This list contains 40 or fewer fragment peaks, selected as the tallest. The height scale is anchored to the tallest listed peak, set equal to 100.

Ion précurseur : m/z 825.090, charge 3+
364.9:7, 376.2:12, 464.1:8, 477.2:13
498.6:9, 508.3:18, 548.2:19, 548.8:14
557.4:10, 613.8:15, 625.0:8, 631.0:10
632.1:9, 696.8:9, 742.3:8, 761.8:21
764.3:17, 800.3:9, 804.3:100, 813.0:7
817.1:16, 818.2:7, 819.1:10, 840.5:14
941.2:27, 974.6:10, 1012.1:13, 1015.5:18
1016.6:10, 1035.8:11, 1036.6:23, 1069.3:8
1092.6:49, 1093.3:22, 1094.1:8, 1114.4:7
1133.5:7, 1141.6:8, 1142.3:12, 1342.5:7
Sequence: (tmt)-IAQWQASVLDWEGEDILDR
Certainty: low
Precursor neutral mass: 2472.248 Da
Interpreted peaks:
364.9:7 "b4++", 376.2:12 "?", 464.1:8 "?", 477.2:13 "?"
498.6:9 "?", 508.3:18 "?", 548.2:19 "?", 548.8:14 "?"
557.4:10 "?", 613.8:15 "b9++", 625.0:8 "?", 631.0:10 "?"
632.1:9 "?", 696.8:9 "?", 742.3:8 "y6-H2O", 761.8:21 "?"
764.3:17 "b11++", 800.3:9 "y7-NH3 or y14-H2O++", 804.3:100 "?", 813.0:7 "?"
817.1:16 "?", 818.2:7 "?", 819.1:10 "p-H2O+++", 840.5:14 "?"
941.2:27 "?", 974.6:10 "?", 1012.1:13 "?", 1015.5:18 "?"
1016.6:10 "?", 1035.8:11 "b16++", 1036.6:23 "?", 1069.3:8 "?"
1092.6:49 "b17++", 1093.3:22 "?", 1094.1:8 "?", 1114.4:7 "?"
1133.5:7 "?", 1141.6:8 "?", 1142.3:12 "?", 1342.5:7 "y11-H2O"

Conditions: organism=Mus musculus. Proteins were proteolysed with trypsin. Fragmentation method: CID. Fragment tolerance: 0.5 m/z.